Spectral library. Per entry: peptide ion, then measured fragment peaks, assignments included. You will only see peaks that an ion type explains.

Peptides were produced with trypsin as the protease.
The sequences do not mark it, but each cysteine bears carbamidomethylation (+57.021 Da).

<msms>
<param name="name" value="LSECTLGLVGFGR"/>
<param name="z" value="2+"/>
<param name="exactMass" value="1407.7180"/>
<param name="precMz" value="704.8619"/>
<peak_mz>312.154 330.161 379.204 436.225 490.189 535.292 573.229 591.234 604.800 648.377 686.309 743.331 761.343 801.438 818.482 874.424 919.531 973.483 1079.558 1295.621</peak_mz>
<i>10 9 17 73 15 100 40 11 16 45 16 11 14 6 86 6 35 11 27 18</i>
<annotation>"b3-H2O" "b3" "y3" "y4" "b4" "y5" "b5-H2O" "b5" "y11 2+" "y6" "b6-H2O" "b7-H2O" "b7" "y8-NH3" "y8" "b8" "y9" "b9" "y10" "y12"</annotation>
</msms>
ID confidence: 0.99

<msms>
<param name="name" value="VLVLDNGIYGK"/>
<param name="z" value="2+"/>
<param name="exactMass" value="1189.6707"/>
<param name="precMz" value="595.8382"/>
<peak_mz>213.156 328.187 367.198 400.180 481.241 489.763 537.296 651.338 694.380 711.396 766.370 879.453 978.523 1074.585</peak_mz>
<i>5 5 19 6 8 8 16 19 5 5 77 100 83 4</i>
<annotation>"b2" "internal VLD" "y3" "internal LDNG" "y9-NH3 2+" "y9 2+" "y5" "y6" "b7-NH3" "b7" "y7" "y8" "y9" "y10-NH3"</annotation>
</msms>
ID confidence: 0.99

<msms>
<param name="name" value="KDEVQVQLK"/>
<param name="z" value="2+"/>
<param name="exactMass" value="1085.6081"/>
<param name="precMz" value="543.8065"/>
<peak_mz>260.194 344.140 355.163 357.173 370.244 371.223 373.169 388.250 405.694 444.238 454.227 472.232 487.322 583.263 600.292 615.374 682.338 699.363 714.448 827.415 843.488 940.500 958.514</peak_mz>
<i>22 11 9 21 11 22 23 25 11 13 23 15 18 19 45 40 21 30 48 56 46 45 100</i>
<annotation>"y2" "internal DEV" "b3-H2O" "internal EVQ" "y3-H2O" "y3-NH3" "b3" "y3" "b7-NH3 2+" "a4" "b4-H2O" "b4" "y4" "b5-NH3" "b5" "y5" "b6-NH3" "b6" "y6" "b7" "y7" "b8" "y8"</annotation>
</msms>
ID confidence: 0.99